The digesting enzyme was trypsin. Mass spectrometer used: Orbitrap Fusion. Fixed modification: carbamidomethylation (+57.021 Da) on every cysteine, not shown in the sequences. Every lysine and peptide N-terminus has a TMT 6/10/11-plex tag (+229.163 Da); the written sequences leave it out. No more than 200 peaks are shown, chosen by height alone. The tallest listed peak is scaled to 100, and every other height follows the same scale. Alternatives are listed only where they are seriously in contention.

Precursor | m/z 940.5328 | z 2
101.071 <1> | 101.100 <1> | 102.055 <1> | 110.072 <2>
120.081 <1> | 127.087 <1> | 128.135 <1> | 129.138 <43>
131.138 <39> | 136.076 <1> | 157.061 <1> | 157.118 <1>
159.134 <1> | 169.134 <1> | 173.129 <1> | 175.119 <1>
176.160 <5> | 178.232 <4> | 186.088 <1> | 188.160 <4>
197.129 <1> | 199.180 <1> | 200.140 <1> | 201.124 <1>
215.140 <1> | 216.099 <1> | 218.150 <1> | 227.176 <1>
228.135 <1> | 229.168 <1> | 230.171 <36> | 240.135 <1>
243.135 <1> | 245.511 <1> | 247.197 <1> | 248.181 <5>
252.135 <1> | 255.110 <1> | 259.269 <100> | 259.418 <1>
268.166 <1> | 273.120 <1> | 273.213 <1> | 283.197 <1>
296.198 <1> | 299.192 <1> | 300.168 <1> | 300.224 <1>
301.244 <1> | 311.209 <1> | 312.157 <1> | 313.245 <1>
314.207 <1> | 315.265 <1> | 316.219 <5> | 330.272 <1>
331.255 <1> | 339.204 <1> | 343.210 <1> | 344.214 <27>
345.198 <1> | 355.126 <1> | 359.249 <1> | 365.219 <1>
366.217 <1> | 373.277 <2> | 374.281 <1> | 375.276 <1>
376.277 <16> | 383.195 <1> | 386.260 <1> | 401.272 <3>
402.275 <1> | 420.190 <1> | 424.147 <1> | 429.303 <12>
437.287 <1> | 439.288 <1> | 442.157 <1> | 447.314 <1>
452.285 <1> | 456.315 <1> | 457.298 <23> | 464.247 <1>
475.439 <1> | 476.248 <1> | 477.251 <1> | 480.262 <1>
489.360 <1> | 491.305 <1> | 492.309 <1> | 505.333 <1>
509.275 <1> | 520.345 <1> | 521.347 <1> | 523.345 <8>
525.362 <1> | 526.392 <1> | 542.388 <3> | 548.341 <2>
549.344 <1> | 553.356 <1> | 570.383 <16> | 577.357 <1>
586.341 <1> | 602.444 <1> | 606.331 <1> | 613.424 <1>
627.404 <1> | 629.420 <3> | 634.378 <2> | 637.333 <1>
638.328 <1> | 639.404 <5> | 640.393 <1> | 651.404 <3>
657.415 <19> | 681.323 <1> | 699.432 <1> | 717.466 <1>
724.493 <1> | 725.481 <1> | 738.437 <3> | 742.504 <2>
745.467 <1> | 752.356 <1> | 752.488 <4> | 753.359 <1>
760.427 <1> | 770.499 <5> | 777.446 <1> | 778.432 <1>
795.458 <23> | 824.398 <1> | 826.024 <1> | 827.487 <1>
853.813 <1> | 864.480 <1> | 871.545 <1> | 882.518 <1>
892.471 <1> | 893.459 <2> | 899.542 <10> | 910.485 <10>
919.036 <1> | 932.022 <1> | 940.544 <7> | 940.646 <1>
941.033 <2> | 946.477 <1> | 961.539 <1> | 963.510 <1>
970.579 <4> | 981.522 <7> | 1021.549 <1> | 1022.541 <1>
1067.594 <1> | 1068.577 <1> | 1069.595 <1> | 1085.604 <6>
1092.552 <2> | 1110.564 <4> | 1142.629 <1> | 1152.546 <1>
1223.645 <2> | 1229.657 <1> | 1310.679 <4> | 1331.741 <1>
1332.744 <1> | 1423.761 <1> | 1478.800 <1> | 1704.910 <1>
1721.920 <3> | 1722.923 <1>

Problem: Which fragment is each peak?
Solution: Q immonium (101.071), E immonium (102.055), F immonium (120.081), reporter ion (128.135), reporter ion (129.138), reporter ion (131.138), LS-CO internal (173.129), LL-CO internal (199.180), LS internal (201.124), IE-CO internal (215.140), SQ internal (216.099), LL internal (227.176), cleaved tag (230.171), IE internal (243.135), GSQ-H2O internal (255.110), GSQ internal (273.120), LLS-H2O internal (296.198), LLS internal (314.207), a_1 (316.219), b_1 (344.214), y_1-NH3 (359.249), y_1 (376.277), GSQF internal (420.190), a_2 (429.303), b_2-H2O (439.288), b_2 (457.298), y_2-H2O (505.333), y_2 (523.345), a_3 (542.388), b_3-NH3 (553.356), b_3 (570.383), a_4 (629.420), y_3-NH3 (634.378), b_4-H2O (639.404), b_4-NH3 (640.393), y_3 (651.404), b_4 (657.415), y_4 (738.437), a_5 (742.504), b_5-H2O (752.488), b_5 (770.499), y_5-H2O (777.446), y_5-NH3 (778.432), y_5 (795.458), a_6 (871.545), b_6-NH3 (882.518), y_6-H2O (892.471), y_6-NH3 (893.459), b_6 (899.542), y_6 (910.485), p-NH3^2 (932.022), y_7-H2O (963.510), b_7 (970.579), y_7 (981.522), b_8-H2O (1067.594), b_8-NH3 (1068.577), b_8 (1085.604), y_8-H2O (1092.552), y_8 (1110.564), b_9 (1142.629), y_9 (1223.645), b_10 (1229.657), y_10 (1310.679), y_11 (1423.761)

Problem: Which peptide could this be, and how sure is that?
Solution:
1. NLLSIEADGSQFK (99%)

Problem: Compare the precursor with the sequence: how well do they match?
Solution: Computed m/z 940.5301, giving +2.9 ppm error.